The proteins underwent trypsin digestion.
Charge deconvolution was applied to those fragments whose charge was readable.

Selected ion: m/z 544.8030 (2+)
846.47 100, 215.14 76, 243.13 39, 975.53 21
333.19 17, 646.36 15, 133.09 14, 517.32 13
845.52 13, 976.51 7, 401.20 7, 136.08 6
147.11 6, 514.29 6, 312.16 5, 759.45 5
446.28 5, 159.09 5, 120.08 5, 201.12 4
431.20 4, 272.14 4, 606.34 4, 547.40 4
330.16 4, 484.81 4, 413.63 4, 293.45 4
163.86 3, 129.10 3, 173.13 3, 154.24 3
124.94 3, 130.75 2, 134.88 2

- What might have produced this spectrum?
  #1 LESLEALWK (prob. 0.99)

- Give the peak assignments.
  y1-H2O	129.10
y1	147.11
imm. W	159.09
internal-SL-CO	173.13
internal-SL	201.12
a2	215.14
b2	243.13
b3-H2O	312.16
b3	330.16
y2	333.19
internal-SLEA	401.20
y3	446.28
y4	517.32
y5	646.36
y7	846.47
y8	975.53

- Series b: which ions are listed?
  b2 and b3.

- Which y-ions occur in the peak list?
  y1, y2, y3, y4, y5, y7 and y8.

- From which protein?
  Uncharacterized protein LOC113505209 isoform X1 (LOC113505209, A0A7E5WS35, Trichoplusia ni), residues 39 to 47 (shared; other genes: 2).